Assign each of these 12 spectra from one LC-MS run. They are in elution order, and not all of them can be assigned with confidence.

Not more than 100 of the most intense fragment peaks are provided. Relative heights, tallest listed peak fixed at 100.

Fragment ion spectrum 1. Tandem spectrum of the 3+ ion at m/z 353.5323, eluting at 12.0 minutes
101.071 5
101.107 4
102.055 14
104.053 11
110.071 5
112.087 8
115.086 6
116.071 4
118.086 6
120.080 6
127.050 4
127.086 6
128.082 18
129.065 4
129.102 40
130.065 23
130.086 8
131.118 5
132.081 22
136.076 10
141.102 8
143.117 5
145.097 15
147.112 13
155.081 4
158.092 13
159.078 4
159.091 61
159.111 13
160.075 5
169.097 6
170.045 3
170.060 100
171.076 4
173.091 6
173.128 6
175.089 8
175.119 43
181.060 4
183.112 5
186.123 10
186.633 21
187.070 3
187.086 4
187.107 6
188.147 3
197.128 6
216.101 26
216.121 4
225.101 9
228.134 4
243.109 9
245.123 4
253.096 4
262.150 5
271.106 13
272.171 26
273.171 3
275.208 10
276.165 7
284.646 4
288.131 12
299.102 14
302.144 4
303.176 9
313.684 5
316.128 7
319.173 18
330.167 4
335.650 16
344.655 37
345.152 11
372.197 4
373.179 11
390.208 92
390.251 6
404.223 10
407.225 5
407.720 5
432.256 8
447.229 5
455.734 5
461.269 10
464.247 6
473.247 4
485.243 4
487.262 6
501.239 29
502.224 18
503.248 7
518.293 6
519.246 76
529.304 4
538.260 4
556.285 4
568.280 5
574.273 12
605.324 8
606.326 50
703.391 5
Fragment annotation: nothing assigned
Matches: unidentified

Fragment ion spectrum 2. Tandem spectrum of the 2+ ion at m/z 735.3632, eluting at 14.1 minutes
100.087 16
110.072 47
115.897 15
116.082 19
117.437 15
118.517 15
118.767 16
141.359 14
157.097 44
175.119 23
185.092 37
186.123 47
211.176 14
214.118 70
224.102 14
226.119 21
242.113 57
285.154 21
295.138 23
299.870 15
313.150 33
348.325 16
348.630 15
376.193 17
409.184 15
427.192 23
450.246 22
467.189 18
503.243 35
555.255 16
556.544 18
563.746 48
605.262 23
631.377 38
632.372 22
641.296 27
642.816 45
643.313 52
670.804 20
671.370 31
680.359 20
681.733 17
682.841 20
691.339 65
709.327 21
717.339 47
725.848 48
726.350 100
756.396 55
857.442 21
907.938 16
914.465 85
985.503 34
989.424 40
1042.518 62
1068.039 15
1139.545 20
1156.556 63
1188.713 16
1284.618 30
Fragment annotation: nothing assigned
Matches: no reliable match

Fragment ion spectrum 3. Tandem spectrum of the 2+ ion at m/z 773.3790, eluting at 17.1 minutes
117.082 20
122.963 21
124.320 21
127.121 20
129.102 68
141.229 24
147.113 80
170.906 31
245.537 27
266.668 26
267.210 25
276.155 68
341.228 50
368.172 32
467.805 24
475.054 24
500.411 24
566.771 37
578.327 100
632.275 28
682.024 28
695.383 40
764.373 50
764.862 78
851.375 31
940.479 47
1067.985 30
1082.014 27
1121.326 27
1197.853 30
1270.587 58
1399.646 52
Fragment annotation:
  147.11 y1+
  764.86 parent-NH3++
  129.10 y1-H2O+
  276.16 y2+
  1399.65 b14+
  341.23 b3+
  764.37 parent-H2O++
  940.48 b10+
  695.38 b7+
  851.38 y8+
Matches:
#1 IARPAADSSANSEEK (very likely)
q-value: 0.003

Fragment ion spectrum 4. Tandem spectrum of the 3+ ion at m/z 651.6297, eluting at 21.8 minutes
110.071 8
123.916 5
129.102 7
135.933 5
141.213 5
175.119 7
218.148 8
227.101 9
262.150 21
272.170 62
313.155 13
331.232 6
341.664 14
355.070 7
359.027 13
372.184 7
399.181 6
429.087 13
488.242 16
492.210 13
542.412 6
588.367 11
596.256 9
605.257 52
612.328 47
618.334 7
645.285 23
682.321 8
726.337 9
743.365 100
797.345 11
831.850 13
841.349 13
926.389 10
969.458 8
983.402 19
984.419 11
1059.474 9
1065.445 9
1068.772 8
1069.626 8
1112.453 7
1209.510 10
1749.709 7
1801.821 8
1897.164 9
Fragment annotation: nothing assigned
Matches: no confident match

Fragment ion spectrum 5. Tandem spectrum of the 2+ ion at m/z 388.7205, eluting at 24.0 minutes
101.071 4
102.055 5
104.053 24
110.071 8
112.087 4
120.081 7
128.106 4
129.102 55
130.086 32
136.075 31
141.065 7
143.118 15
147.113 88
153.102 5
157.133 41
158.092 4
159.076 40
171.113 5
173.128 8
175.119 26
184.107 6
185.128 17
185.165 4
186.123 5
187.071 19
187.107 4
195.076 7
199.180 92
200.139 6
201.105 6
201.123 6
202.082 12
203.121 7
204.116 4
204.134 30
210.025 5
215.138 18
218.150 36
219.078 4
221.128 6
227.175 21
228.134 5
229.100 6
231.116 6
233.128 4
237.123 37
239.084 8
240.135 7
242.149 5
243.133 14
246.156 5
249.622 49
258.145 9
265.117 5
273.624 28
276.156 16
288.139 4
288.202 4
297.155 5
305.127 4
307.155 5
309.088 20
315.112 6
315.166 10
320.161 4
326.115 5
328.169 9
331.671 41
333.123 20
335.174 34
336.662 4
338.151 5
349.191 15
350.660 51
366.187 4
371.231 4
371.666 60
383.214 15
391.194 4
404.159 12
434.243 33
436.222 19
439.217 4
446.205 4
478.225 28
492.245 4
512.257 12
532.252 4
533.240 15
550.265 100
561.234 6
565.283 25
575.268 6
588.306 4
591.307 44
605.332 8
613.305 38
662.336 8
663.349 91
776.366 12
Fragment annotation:
  550.27 y5+
  199.18 a2+
  663.35 y6+
  147.11 y1+
  129.10 y1-H2O+
  613.31 b6-NH3+
  218.15 y2+
  130.09 y1-NH3+
  104.05 imm(M)
  227.18 b2+
  333.12 int. NSM
  436.22 y4+
  533.24 y5-NH3+
  349.19 y3+
  404.16 int. NSMA
  315.17 int. LNS
  315.11 int. NSM-H2O
  201.12 y2-NH3+
  200.14 y2-H2O+
  297.16 int. LNS-H2O
  532.25 y5-H2O+
  446.21 int. LNSM
Matches:
#1 ILNSMAK (near certain)
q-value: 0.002
Probably mixed in: NPMVMGK (2+), giving y2+ 204.13, y3+ 335.17, y4+ 434.24, y5+ 565.28, y6+ 662.34

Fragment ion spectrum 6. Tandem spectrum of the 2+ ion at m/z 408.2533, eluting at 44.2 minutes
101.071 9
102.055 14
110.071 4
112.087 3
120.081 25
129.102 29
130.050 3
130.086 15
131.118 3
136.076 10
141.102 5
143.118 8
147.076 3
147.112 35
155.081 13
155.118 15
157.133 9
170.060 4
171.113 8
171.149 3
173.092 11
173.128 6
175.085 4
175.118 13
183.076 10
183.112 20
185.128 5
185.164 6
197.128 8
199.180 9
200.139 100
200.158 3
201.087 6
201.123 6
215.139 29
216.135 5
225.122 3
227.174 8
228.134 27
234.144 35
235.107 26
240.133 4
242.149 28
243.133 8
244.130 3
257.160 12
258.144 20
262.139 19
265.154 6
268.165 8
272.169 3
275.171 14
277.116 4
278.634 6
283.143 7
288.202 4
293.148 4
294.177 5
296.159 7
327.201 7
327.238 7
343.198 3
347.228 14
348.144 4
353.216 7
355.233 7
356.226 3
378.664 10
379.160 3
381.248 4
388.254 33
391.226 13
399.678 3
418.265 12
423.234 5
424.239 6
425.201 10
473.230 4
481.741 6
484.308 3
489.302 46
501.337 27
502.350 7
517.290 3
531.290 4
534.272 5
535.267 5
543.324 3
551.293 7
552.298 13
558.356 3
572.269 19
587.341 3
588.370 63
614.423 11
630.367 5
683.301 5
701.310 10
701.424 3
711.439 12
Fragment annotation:
  200.14 a2+
  588.37 y6+
  489.30 y5+
  147.11 y1+
  234.14 y2+
  129.10 y1-H2O+
  242.15 int. VAA
  228.13 b2+
  130.09 y1-NH3+
  347.23 y3+
  418.27 y4+
  355.23 int. LVAA
  327.20 b3+
  201.12 y4-NH3++
  216.14 y2-H2O+
  343.20 int. AAIS
Matches:
#1 NLVAAISK (very likely)
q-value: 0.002

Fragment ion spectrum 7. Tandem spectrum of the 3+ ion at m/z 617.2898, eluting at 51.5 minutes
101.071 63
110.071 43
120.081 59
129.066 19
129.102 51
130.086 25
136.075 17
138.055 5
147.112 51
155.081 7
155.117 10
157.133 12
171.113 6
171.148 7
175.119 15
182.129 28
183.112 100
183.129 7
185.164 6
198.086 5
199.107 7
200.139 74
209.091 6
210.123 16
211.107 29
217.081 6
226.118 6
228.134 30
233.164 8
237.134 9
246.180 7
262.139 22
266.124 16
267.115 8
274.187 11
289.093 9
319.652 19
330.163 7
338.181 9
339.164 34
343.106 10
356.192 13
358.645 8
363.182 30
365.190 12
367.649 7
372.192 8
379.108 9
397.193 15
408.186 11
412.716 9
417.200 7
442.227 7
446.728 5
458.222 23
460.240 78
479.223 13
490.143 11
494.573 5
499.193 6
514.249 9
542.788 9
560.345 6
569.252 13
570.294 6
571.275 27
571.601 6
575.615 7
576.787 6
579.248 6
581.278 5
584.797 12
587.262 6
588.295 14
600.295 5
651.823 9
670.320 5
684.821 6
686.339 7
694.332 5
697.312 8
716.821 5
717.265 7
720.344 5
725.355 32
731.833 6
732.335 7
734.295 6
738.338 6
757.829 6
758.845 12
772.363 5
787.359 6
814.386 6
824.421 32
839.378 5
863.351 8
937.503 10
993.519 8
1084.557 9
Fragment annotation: nothing assigned
Matches: not identified

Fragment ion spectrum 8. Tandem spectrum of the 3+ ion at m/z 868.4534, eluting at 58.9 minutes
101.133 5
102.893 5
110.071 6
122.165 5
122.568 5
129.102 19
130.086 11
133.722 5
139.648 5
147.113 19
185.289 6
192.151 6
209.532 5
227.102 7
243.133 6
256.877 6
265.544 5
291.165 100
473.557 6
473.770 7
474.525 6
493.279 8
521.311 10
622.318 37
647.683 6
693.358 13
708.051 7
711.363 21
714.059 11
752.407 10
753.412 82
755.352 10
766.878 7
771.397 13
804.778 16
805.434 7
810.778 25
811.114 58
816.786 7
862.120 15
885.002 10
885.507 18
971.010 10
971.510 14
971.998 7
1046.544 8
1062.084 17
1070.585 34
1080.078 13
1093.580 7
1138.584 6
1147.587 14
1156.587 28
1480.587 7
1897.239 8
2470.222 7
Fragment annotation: nothing assigned
Matches: unknown

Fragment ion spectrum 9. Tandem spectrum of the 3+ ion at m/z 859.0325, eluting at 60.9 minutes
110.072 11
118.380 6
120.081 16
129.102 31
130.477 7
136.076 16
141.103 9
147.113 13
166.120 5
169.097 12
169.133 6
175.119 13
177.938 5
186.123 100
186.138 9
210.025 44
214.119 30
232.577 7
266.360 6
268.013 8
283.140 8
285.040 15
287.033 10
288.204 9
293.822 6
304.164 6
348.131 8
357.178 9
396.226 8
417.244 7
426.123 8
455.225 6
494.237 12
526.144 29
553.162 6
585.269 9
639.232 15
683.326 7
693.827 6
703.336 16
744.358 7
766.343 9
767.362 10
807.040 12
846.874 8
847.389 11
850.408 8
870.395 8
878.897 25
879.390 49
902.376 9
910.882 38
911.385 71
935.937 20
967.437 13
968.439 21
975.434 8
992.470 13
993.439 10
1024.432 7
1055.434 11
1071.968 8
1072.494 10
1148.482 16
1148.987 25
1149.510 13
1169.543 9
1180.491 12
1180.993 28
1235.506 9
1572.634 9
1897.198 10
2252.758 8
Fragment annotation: nothing assigned
Matches: unassigned

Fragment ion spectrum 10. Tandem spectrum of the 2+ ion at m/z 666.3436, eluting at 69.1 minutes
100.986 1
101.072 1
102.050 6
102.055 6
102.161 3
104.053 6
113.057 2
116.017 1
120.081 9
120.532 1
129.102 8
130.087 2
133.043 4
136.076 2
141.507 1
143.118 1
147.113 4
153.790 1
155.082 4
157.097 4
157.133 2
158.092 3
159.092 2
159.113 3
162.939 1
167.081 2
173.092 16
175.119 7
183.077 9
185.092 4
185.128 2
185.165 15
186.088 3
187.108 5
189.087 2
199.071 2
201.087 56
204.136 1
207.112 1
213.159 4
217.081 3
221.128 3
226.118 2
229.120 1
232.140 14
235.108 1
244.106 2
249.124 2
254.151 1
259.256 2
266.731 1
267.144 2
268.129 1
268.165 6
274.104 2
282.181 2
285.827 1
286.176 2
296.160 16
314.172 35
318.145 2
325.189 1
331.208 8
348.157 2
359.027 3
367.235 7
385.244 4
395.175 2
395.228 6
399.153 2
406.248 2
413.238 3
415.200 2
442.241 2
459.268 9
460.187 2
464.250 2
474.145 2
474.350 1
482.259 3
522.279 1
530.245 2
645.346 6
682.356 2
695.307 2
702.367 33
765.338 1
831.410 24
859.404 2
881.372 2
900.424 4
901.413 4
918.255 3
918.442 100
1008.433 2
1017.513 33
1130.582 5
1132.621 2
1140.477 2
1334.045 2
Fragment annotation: nothing assigned
Matches: not identified

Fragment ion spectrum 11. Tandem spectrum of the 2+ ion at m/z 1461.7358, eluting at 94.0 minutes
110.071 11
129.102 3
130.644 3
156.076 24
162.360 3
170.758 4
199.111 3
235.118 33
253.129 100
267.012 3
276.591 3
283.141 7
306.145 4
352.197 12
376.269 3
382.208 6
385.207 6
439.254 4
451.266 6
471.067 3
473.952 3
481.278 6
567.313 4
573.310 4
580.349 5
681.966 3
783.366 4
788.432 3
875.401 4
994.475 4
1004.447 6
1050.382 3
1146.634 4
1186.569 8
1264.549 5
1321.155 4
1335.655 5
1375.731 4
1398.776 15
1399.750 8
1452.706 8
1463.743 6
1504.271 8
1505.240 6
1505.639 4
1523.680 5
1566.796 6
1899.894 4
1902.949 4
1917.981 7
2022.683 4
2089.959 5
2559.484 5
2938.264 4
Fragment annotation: nothing assigned
Matches: no peptide assigned

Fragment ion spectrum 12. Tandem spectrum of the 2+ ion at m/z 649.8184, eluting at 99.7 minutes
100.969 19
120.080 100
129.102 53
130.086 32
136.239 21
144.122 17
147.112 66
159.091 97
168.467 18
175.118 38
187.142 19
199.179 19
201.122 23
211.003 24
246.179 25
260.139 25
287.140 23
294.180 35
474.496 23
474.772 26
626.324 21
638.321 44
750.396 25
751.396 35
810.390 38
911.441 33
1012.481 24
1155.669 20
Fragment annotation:
  120.08 imm(F)
  159.09 imm(W)
  147.11 y1+
  129.10 y1-H2O+
  810.39 y6+
  294.18 y2+
  911.44 y7+
  130.09 y1-NH3+
  1012.48 y8+
  287.14 b2+
Matches:
#1 (ac)-MLTTMQAWFK (very likely)
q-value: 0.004

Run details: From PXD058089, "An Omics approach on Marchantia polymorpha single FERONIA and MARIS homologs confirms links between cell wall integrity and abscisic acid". The material is from Marchantia polymorpha. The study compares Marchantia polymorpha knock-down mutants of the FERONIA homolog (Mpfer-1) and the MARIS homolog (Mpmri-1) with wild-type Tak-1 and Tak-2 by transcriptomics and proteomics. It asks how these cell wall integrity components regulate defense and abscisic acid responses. The sample: run type: fraction series; material: thallus with rhizoids; pooled conditions: Tak-1, Tak-2, Mpfer-1, Mpmri-1; extract: strong cation exchange fractionation; fraction: SCX fraction 7. Enzyme used for proteolysis: trypsin. Recorded with HCD fragmentation (instrument: Q Exactive Plus).